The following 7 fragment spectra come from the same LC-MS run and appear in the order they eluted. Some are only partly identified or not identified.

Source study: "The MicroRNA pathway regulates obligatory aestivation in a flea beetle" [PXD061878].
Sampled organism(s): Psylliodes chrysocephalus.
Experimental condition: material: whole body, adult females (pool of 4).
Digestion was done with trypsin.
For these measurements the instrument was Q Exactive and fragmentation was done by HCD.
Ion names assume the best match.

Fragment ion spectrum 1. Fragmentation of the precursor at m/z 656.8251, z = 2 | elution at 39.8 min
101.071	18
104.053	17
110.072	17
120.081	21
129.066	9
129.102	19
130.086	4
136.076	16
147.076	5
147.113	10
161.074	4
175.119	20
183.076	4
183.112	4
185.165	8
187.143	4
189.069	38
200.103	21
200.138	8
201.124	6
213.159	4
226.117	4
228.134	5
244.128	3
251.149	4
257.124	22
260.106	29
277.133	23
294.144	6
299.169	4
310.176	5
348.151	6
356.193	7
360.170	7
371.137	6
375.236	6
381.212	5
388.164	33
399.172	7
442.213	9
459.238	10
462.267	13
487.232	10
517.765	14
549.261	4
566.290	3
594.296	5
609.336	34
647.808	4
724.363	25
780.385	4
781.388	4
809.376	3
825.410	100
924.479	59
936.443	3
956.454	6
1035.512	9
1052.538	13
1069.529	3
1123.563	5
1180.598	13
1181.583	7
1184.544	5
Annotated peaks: [(175.119, "y1 +R"), (375.236, "y3 +SL"), (462.267, "y4 +S"), (609.336, "y5 +F"), (724.363, "y6 +D"), (825.410, "y7 +T"), (924.479, "y8 +V"), (1052.538, "y9 +Q"), (1180.598, "y11 +GA"), (189.069, "b2 +MG"), (260.106, "b3 +A"), (388.164, "b4 +Q"), (487.232, "b5 +V"), (1035.512, "y9-NH3"), (517.765, "y9-H2O++"), (371.137, "b4-NH3"), (161.074, "a2"), (360.170, "a4"), (459.238, "a5"), (647.808, "parent-NH3++"), (129.066, "int(GA)"), (183.112, "int(VT-H2O)"), (200.103, "int(AQ)"), (200.138, "int(QV-CO)"), (201.124, "int(VT)"), (228.134, "int(QV)"), (257.124, "int(GAQ)"), (299.169, "int(AQV)"), (356.193, "int(GAQV)"), (101.071, "imm. Q"), (104.053, "imm. M"), (120.081, "imm. F")]
Candidate: MGAQVTDFSSLR at M+1 [confident]
Calculated monoisotopic mass: 1310.6289 Da; Explained intensity: 73%; Protein match: Cytochrome P450 (PSYICH_LOCUS13321, A0A9P0DC31); Location: 207-218; Neutral mass: 1311.636 Da (M+1 peak); Order not shown by the fragments: S10-L11

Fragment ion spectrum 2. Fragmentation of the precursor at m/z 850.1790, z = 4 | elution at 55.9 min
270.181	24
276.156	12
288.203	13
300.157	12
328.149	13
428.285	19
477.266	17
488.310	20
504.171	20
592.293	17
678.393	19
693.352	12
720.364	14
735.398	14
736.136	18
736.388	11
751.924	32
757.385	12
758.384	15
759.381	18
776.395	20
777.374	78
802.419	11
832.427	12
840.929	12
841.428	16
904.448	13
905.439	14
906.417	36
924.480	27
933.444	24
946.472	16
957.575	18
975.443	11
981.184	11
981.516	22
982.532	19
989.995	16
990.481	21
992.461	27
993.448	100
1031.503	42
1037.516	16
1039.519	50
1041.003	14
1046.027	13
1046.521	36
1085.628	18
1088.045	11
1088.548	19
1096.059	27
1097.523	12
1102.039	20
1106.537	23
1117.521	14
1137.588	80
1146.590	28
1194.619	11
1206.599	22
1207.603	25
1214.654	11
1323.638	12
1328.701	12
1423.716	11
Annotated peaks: [(477.266, "y5"), (592.293, "y6 +N[+0.9840]"), (777.374, "y8 +GQ"), (906.417, "y9 +E"), (993.448, "y10 +S"), (1106.537, "y11 +I"), (270.181, "b3 +VIG"), (1039.519, "b19++"), (693.352, "b19+++"), (1096.059, "b20++ +L"), (1146.590, "b21++ +T"), (802.419, "b22+++ +I"), (975.443, "y10-H2O"), (1137.588, "b21-H2O++"), (1194.619, "b22-NH3++"), (300.157, "int(IGE)")]
Candidate: VIGLNGNIGEERPHEIFSDLTISEGQN[+0.9840]SGSVK [fairly confident]
Calculated monoisotopic mass: 3396.6797 Da; Explained intensity: 39%; Protein match: Apolipophorin (PSYICH_LOCUS3168, A0A9P0CET2); Location: 1139-1170; Neutral mass: 3396.687 Da; Order not shown by the fragments: V1-G3, L4-D19, G25-Q26, S28-K32

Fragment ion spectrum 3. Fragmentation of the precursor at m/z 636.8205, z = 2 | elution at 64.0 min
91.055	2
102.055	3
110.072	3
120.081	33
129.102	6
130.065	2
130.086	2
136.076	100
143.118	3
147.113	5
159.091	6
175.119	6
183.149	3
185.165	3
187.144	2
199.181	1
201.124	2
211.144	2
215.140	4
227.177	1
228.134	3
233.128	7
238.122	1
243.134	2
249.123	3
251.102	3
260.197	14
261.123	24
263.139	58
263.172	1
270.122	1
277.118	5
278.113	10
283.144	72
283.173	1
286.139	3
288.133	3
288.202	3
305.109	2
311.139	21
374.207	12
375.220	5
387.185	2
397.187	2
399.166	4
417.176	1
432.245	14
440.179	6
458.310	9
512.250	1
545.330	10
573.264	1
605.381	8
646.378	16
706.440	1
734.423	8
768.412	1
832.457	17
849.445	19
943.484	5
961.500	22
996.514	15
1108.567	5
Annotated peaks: [(147.113, "y1 +K"), (260.197, "y2 +L"), (375.220, "y3 +D"), (432.245, "y4 +G"), (545.330, "y5 +I"), (646.378, "y6 +T"), (832.457, "y7 +W"), (961.500, "y8 +E"), (1108.567, "y9 +F"), (311.139, "b2 +YF"), (440.179, "b3 +E"), (129.102, "y1-H2O"), (130.086, "y1-NH3"), (943.484, "y8-H2O"), (283.144, "a2"), (187.144, "int(TI-CO)"), (215.140, "int(TI)"), (249.123, "int(FE-CO)"), (270.122, "int(WT-H2O)"), (277.118, "int(FE)"), (286.139, "int(IGD)"), (288.133, "int(WT)"), (387.185, "int(TIGD)"), (399.166, "int(EWT-H2O)"), (417.176, "int(EWT)"), (102.055, "imm. E"), (120.081, "imm. F"), (136.076, "imm. Y"), (159.091, "imm. W")]
Candidate: YFEWTIGDLK at M+1 [confident]
Calculated monoisotopic mass: 1270.6234 Da; Explained intensity: 64%; Protein match: Sphingomyelin phosphodiesterase (PSYICH_LOCUS5719, A0A9P0GCY2); Location: 153-162; Neutral mass: 1271.626 Da (M+1 peak); Order not shown by the fragments: none

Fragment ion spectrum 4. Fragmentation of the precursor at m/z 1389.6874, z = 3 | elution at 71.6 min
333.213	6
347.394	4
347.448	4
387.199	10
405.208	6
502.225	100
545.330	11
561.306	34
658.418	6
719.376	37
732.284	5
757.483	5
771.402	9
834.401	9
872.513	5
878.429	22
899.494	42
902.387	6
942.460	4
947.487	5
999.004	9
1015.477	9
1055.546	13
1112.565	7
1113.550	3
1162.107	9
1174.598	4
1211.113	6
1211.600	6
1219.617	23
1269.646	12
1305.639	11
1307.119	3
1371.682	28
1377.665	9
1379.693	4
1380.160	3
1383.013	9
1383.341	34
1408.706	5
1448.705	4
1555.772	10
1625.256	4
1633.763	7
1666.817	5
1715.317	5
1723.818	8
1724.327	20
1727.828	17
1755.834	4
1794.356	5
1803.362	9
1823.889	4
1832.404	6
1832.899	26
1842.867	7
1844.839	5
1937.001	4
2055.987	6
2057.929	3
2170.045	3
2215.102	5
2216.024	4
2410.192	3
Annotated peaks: [(333.213, "y3 +SVK"), (561.306, "y5 +PM"), (719.376, "y7 +GT"), (834.401, "y8 +D"), (947.487, "y9 +L"), (1174.598, "y11 +NL"), (1408.706, "y13 +SF"), (1555.772, "y14 +F"), (1727.828, "y16 +GD"), (1842.867, "y17 +D"), (2055.987, "y19 +NV"), (2410.192, "y22 +QLL"), (1448.705, "y26++"), (1633.763, "y30++"), (1832.404, "y34++"), (387.199, "b3 +RTE"), (502.225, "b4 +N[+0.9840]"), (771.402, "b7 +GVL"), (899.494, "b8 +K"), (1269.646, "b12"), (1755.834, "b16"), (878.429, "b16++"), (942.460, "b17++ +Q"), (999.004, "b18++ +L"), (1055.546, "b19++ +L"), (1112.565, "b20++ +N"), (1162.107, "b21++ +V"), (1219.617, "b22++ +D"), (1305.639, "b24++ +GD"), (1723.818, "b31++"), (1625.256, "y30-NH3++"), (1823.889, "y34-NH3++"), (1211.113, "b22-NH3++"), (1715.317, "b31-NH3++"), (1794.356, "b33-NH3++"), (1383.013, "parent-H2O+++"), (1383.341, "parent-NH3+++"), (1724.327, "b31++ 13C"), (1832.899, "y34++ 13C")]
Candidate: RTEN[+0.9840]GVLKPGTDKENDQLLNVDGDFSFNLLDGTPMSVK at M+2 [fairly confident]
Calculated monoisotopic mass: 4164.0321 Da; Explained intensity: 78%; Protein match: Uncharacterized protein (PSYICH_LOCUS6101, A0A9P0CME9); Location: 55-92; Neutral mass: 4166.040 Da (M+2 peak); Order not shown by the fragments: R1-E3, G5-L7, P9-D12, K13-D16, G23-D24, S26-F27, N28-L29, G32-T33, P34-M35, S36-K38

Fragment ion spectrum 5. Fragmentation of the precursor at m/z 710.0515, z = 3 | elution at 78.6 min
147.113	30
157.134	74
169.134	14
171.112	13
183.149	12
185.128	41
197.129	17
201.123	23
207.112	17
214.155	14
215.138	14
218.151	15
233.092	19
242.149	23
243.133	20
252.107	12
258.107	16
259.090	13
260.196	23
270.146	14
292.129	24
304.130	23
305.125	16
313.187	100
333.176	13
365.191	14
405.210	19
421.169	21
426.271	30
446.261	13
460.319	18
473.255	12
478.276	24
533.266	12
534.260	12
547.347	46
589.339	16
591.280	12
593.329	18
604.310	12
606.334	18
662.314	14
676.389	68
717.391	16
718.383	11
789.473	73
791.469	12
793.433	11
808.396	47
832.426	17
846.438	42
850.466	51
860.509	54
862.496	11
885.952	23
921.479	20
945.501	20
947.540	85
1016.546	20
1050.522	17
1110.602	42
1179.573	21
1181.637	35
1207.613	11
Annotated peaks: [(147.113, "y1 +K"), (260.196, "y2 +L"), (460.319, "y4 +SL"), (547.347, "y5 +S"), (676.389, "y6 +E"), (789.473, "y7 +L"), (860.509, "y8 +A"), (947.540, "y9 +S"), (1110.602, "y10 +Y"), (1181.637, "y11 +A"), (185.128, "b2 +AI"), (313.187, "b3 +Q"), (426.271, "b4 +I"), (589.339, "b5 +Y"), (717.391, "b6 +Q"), (846.438, "b7 +E"), (945.501, "b8 +V"), (1016.546, "b9 +A"), (157.134, "a2"), (171.112, "int(VA)"), (201.123, "int(SL)"), (214.155, "int(IQ-CO)"), (215.138, "int(LE-CO)"), (242.149, "int(IQ)"), (243.133, "int(LE)"), (258.107, "int(QE)"), (292.129, "int(YQ)"), (405.210, "int(QIY)"), (421.169, "int(YQE)")]
Candidate: AIQIYQEVAYSALESSLLK at M+2 [confident]
Calculated monoisotopic mass: 2125.1307 Da; Explained intensity: 63%; Protein match: Alpha-soluble NSF attachment protein (PSYICH_LOCUS4331, A0A9P0CQM7); Location: 178-196; Neutral mass: 2127.133 Da (M+2 peak); Order not shown by the fragments: A1-I2, S16-L17

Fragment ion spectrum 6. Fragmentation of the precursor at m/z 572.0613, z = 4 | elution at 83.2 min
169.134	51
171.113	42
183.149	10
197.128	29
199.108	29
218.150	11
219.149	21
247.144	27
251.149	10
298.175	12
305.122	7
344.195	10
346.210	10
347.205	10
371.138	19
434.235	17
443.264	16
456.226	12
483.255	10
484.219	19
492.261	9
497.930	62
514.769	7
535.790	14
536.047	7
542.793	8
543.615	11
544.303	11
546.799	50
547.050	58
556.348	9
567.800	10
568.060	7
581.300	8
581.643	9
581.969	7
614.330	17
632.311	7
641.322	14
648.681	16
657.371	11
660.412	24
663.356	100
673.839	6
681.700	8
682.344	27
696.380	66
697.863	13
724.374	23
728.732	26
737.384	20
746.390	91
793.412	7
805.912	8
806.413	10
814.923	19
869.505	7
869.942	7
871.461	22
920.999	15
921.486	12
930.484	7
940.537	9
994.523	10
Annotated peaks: [(218.150, "y2 +AK"), (641.322, "y12++"), (697.863, "y13++ +I"), (746.390, "y14++ +P"), (814.923, "y15++ +H"), (543.615, "y15+++"), (871.461, "y16++ +L"), (920.999, "y17++ +V"), (614.330, "y17+++"), (994.523, "y18++ +F"), (663.356, "y18+++"), (696.380, "y19+++ +V"), (728.732, "y20+++ +P"), (546.799, "y20++++"), (199.108, "b2 +TP"), (298.175, "b3 +V"), (806.413, "b15++"), (940.537, "y9-H2O"), (632.311, "y12-H2O++"), (737.384, "y14-H2O++"), (805.912, "y15-H2O++"), (171.113, "a2"), (567.800, "parent-NH3++++"), (169.134, "int(PV-CO)"), (197.128, "int(PV)"), (219.149, "int(VF-CO)"), (247.144, "int(VF)"), (251.149, "int(LH)"), (344.195, "int(PVF)"), (346.210, "int(VFV)"), (443.264, "int(PVFV)"), (556.348, "int(PVFVL)"), (547.050, "y20++++ 13C")]
Candidate: TPVFVLHPIEGVVNALETLAK with a calcium ion in place of two protons (+37.947 Da) (unlocalised) [fairly confident]
Protein match: Fatty acid synthase (PSYICH_LOCUS15116, A0A9P0DBQ1); Location: 2127-2147; Neutral mass: 2284.216 Da

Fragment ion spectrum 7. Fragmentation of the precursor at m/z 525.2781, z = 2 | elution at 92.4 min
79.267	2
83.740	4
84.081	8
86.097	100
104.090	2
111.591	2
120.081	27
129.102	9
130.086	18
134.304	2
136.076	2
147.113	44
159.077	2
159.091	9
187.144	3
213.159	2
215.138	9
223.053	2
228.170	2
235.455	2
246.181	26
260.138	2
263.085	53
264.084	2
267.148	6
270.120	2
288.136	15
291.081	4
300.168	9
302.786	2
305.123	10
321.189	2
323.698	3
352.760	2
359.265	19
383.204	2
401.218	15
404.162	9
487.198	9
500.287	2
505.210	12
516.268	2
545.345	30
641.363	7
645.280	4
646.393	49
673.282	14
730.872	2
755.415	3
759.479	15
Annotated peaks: [(147.113, "y1 +K"), (246.181, "y2 +V"), (359.265, "y3 +L"), (545.345, "y4 +W"), (646.393, "y5 +T"), (323.698, "y5++"), (759.479, "y6 +L"), (291.081, "b2 +C[+39.9949]F"), (404.162, "b3 +L"), (505.210, "b4 +T"), (129.102, "y1-H2O"), (130.086, "y1-NH3"), (228.170, "y2-H2O"), (487.198, "b4-H2O"), (673.282, "b5-H2O"), (263.085, "a2"), (516.268, "parent-H2O++"), (187.144, "int(LT-CO)"), (213.159, "int(LV)"), (215.138, "int(LT)"), (260.138, "int(TW-CO)"), (288.136, "int(TW)"), (300.168, "int(WL)"), (401.218, "int(LTW)"), (500.287, "int(TWLV)"), (84.081, "imm. K-NH3"), (86.097, "imm. L/I"), (120.081, "imm. F"), (159.091, "imm. W")]
Candidate: C[+39.9949]FLTWLVK [leaning]
Neutral mass: 1048.542 Da